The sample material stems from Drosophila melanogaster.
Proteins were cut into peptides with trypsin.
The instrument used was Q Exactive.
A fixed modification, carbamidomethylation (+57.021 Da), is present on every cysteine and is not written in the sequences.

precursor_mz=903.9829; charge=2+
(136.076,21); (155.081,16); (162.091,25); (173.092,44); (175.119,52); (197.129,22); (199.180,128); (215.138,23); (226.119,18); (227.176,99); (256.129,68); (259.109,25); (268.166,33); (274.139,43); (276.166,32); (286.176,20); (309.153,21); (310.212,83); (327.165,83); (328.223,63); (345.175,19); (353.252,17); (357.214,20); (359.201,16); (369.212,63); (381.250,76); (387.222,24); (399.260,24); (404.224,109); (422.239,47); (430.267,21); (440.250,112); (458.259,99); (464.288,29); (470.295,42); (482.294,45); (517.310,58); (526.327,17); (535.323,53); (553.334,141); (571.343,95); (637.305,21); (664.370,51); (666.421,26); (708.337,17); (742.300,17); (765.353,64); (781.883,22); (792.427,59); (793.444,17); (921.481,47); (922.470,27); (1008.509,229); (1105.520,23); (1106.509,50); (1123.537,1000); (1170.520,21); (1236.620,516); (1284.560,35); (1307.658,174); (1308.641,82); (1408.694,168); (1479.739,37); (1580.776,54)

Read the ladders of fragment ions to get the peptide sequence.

The neutral mass calculated from the precursor m/z 903.9829 and charge 2+ is 1805.951 Da.

y series, read from the C-terminus, beginning at water plus a proton (19.018):
y1 175.119: +156.101 = R
y2 276.166: +101.047 = T
y3 404.224: +128.058 = Q
y4 517.310: +113.086 = L/I
y5 664.370: +147.060 = F
y6 792.427: +128.057 = Q
y7 921.481: +129.054 = E
y8 1008.509: +87.028 = S
y9 1123.537: +115.028 = maybe D
y10 1236.620: +113.083 = L/I
y11 1307.658: +71.038 = A
y12 1408.694: +101.036 = T
y13 1479.739: +71.045 = A
y14 1580.776: +101.037 = T
MH+ - last y ion: 226.18 = maybe L/I + L/I

b series (read from the N-terminus; start 1.007, a proton):
b2 227.176: +226.169 = maybe L/I + L/I
b3 328.223: +101.047 = T
b4 399.260: +71.037 = A
b6 571.343: +172.083 = a gap, perhaps A + T

Result: <226.169>TATAL<115.028>SEQFLQTR, incomplete where a mass is shown. Leu and Ile weigh the same, so both are written L.

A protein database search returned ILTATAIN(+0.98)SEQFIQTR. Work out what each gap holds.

226.169 Da is IL, whose residues add up to 226.168.
115.028 Da is N(+0.98), whose residues add up to 115.027.
The whole peptide comes to 1805.952 Da, against 1805.951 measured.

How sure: firm, 99%
Annotated peaks: 155.081 -> internal TA-H2O, 173.092 -> internal TA, 175.119 -> y1, 197.129 -> internal LT-H2O, 199.180 -> a2, 215.138 -> internal LT, 227.176 -> b2, 256.129 -> internal TAT-H2O, 268.166 -> internal LTA-H2O, 274.139 -> internal TAT, 276.166 -> y2, 286.176 -> internal LTA, 310.212 -> b3-H2O, 328.223 -> b3, 345.175 -> internal TATA, 357.214 -> internal ATAI, 381.250 -> b4-H2O, 387.222 -> internal LTAT, 399.260 -> b4, 404.224 -> y3, 482.294 -> b5-H2O, 517.310 -> y4, 553.334 -> b6-H2O, 571.343 -> b6, 664.370 -> y5, 666.421 -> b7-H2O, 792.427 -> y6, 921.481 -> y7, 1008.509 -> y8, 1105.520 -> y9-H2O, 1106.509 -> y9-NH3, 1123.537 -> y9, 1236.620 -> y10, 1307.658 -> y11, 1408.694 -> y12, 1479.739 -> y13, 1580.776 -> y14